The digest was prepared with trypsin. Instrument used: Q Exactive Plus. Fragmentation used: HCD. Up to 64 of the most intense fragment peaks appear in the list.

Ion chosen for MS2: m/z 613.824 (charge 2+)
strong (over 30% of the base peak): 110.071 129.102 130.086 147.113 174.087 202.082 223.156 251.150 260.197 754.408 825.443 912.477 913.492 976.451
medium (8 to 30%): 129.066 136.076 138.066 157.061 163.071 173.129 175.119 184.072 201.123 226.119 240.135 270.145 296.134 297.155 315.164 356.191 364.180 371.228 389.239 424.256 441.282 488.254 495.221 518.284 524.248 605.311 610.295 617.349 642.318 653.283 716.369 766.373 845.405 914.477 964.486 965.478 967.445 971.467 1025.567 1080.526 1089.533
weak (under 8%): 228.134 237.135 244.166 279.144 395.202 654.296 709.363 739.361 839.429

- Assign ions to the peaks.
  147.113,y1 +K
260.197,y2 +L
389.239,y3 +Q(+0.98)
518.284,y4 +E
605.311,y5 +S
228.134,b2 +NI
709.363,b7
967.445,b9 +EQ(+0.98)
1080.526,b10 +L
129.102,y1-H2O
130.086,y1-NH3
371.228,y3-H2O
296.134,internal HGT
395.202,internal HGTV
110.071,Imm-H

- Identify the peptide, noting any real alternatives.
  NIHGTVSEQ(+0.98)LK (very high)

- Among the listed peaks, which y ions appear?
  y1, y2, y3, y4 and y5.

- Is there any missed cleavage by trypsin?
  Missed sites: 0.